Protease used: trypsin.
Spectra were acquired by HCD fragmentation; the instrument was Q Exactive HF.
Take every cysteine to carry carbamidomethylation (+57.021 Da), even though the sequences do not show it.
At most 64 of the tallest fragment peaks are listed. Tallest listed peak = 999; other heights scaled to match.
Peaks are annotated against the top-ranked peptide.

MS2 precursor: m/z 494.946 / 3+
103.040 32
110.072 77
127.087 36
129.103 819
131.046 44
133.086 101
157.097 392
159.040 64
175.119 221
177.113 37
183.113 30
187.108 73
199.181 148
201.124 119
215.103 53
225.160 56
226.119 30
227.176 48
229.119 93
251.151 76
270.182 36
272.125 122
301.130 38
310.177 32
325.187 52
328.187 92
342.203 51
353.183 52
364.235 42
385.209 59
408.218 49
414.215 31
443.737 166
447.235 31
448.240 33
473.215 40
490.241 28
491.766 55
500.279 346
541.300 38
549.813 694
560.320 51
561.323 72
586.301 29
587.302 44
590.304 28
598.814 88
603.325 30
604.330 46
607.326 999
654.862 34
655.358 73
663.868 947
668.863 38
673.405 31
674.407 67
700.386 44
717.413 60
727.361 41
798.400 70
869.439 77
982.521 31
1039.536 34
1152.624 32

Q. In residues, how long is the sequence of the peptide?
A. Residue count: 12.

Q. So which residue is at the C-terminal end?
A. Arginine, written R.

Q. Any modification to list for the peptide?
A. Yes. To be listed: carbamylation on the N-terminus.

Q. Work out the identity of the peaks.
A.
175.119 → y1 +R
226.119 → y3++ +FE
607.326 → y4 +R
408.218 → y6++ +AH
443.737 → y7++ +A
500.279 → y8++ +L
549.813 → y9++ +V
663.868 → y11++ +LD
157.097 → b1 +[Carbamyl]-I
270.182 → b2 +L
385.209 → b3 +D
654.862 → b11++
590.304 → y4-NH3
727.361 → y5-NH3
798.400 → y6-NH3
869.439 → y7-NH3
982.521 → y8-NH3
491.766 → y8-NH3++
541.300 → y9-NH3++
598.814 → y10-NH3++
655.358 → y11-NH3++
129.103 → a1
187.108 → int(DV-CO)
201.124 → int(LD-CO)
215.103 → int(DV)
229.119 → int(LD)
328.187 → int(LDV)
110.072 → immonium H

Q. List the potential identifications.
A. [Carbamyl]-ILDVLAAHRFER, 90%

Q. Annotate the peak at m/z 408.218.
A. m/z 408.218 is labelled y6++, which refers to the last 6 residues (AHRFER), charge 2+.